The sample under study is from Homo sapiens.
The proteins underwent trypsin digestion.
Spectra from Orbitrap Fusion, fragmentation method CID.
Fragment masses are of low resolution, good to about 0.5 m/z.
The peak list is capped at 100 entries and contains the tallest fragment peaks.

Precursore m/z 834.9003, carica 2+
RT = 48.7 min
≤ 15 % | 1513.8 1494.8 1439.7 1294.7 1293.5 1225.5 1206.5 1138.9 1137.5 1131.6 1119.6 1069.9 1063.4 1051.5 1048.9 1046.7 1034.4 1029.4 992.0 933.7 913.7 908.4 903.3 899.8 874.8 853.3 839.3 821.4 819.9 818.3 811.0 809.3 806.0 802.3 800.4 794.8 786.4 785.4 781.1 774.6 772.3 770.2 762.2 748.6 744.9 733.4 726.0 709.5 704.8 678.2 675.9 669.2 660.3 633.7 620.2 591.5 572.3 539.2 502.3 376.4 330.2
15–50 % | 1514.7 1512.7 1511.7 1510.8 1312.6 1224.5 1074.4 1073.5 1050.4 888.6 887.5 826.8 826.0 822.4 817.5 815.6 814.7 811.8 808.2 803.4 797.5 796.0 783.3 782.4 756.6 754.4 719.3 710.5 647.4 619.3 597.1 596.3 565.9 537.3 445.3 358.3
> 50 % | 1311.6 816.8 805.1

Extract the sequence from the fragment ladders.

The precursor m/z of 834.9003 at charge 2+ translates to a neutral mass of 1667.786 Da.

In the y series, reading runs from the C-terminus and begins at water plus a proton (19.018):
y? 539.2: +520.2 = a gap that fits K(+229.16) + Y (order open)
y? 596.3: +57.1 = G
y? 733.4: +137.1 = H
y? 887.5: +154.1 = a gap that fits G + P (order open)
y? 1050.4: +162.9 = Y
y? 1137.5: +87.1 = S
y? 1224.5: +87.0 = S
y? 1311.6: +87.1 = S
The whole peptide (MH+) lies 357.2 above the last y ion, matching Q with the terminal +229.16

The b series is read from the N-terminus and starts from a proton (1.007):
b1 358.3: +357.3 = Q with the terminal +229.16
b2 445.3: +87.0 = S
b4 619.3: +174.0 = maybe S + S
b5 782.4: +163.1 = Y
b6 839.3: +56.9 = G
b8 1073.5: +234.2 = a gap that fits A + Y, or F + S, or H + P, or M(+15.99) + S (order open)
b? 1494.8: +421.3 = residues not identified by this step
Beyond the last b ion, up to the whole peptide (MH+, less water): 156.0 = R

Given the precursor mass, the b ion at 839.3 and the y ion at 733.4 break bonds that are 97.1 apart: P
Given the precursor mass, the b ion at 1494.8 and the y ion at 539.2 break bonds that are 364.2 apart: residues not identified by this step

So far the sequence reads (tmt)-QSSSYGPHG<364.2>R, with masses in place of the unread parts.

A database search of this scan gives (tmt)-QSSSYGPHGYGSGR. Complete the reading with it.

- YGSG: calculated 364.138, observed 364.2
Peptide mass: 1667.785 Da (calculated).

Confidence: secure
Peak labels: 1311.6 y13, 826.0 p-H2O²⁺, 1073.5 b8, 754.4 a5, 1224.5 y12, 1312.6 y13 iso1, 887.5 y9, 782.4 b5, 358.3 b1, 1050.4 y10, 596.3 y6, 619.3 b4, 888.6 y9 iso1, 1074.4 b8 iso1, 822.4 b6-NH3, 445.3 b2, 839.3 b6, 1137.5 y11, 1225.5 y12 iso1, 330.2 a1, 539.2 y5, 733.4 y7, 1051.5 y10 iso1, 1494.8 b13, 1206.5 y12-H2O, 620.2 b4 iso1, 821.4 b6-H2O